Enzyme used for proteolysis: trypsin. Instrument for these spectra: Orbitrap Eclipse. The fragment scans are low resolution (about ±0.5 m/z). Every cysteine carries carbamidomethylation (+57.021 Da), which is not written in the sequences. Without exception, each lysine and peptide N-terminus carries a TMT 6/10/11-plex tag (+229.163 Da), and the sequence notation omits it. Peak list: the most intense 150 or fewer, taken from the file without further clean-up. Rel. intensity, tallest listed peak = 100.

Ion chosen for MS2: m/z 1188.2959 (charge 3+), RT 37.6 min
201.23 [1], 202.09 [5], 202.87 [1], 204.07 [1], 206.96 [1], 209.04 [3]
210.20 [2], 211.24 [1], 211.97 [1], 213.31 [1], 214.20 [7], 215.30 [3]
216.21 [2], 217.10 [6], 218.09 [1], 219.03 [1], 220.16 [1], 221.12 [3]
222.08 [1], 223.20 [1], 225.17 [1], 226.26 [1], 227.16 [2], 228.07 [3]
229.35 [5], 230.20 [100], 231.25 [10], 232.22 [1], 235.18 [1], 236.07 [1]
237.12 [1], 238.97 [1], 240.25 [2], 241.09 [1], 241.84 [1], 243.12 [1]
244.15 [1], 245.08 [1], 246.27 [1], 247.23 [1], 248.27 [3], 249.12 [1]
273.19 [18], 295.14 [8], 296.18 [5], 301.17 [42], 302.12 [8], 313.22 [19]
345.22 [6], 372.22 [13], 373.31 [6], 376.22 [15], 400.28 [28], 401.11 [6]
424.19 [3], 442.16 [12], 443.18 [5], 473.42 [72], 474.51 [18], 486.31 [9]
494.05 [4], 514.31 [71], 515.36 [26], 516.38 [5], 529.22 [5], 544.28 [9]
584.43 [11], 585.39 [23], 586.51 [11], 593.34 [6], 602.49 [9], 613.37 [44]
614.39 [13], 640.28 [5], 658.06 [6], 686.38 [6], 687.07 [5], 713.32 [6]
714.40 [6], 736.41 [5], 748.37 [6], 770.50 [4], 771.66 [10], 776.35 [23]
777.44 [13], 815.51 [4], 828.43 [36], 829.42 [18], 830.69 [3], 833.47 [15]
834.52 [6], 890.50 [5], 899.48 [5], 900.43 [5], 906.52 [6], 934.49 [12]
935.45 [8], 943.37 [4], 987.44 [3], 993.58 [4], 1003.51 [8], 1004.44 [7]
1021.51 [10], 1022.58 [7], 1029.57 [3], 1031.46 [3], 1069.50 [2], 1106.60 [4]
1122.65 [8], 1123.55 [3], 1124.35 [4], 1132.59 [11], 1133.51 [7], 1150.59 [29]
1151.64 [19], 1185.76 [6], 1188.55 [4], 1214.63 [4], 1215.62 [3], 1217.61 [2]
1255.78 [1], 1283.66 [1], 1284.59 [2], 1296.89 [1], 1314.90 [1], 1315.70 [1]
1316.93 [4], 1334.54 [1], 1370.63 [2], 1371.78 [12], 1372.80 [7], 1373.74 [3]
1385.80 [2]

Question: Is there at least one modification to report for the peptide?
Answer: Nope.

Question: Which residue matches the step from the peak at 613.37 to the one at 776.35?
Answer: Spacing 162.98 -> tyrosine (Y), residue mass 163.06.

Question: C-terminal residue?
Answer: Lysine [K].

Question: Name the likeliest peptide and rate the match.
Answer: AVNVYGTSEPSQESELTAVGEKPEEPK (prob. 0.99)

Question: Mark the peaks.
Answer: 473.42 = y(2); 514.31 = b(3); 613.37 = b(4); 301.17 = b(1); 828.43 = y(5); 1150.59 = b(9); 400.28 = b(2); 515.36 = b(3) isotope; 776.35 = b(5); 585.39 = a(4) or y(3)-NH3; 1151.64 = b(9) isotope; 273.19 = a(1); 474.51 = y(2) isotope; 829.42 = y(5) isotope; 833.47 = b(6); 376.22 = y(1); 614.39 = b(4) isotope; 372.22 = a(2); 777.44 = b(5) isotope; 1371.78 = y(8); 934.49 = b(7); 584.43 = y(3)-H2O or y(6)-H2O(2+); 1132.59 = b(9)-H2O; 771.66 = y(10)(2+); 1021.51 = b(8); 486.31 = a(3); 602.49 = y(3); 935.45 = b(7) isotope; 1003.51 = b(8)-H2O; 1372.80 = y(8) isotope; 1022.58 = b(8) isotope; 834.52 = b(6) isotope; 714.40 = y(4)-NH3; 686.38 = y(8)(2+); 401.11 = b(2) isotope; 906.52 = a(7); 1185.76 = y(6); 593.34 = y(6)(2+); 815.51 = b(6)-H2O; 993.58 = a(8)

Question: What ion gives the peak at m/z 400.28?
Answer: The ion b(2) gives the peak at m/z 400.28; it corresponds to the first 2 residues (AV), charge 1+.

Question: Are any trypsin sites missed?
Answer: There are none.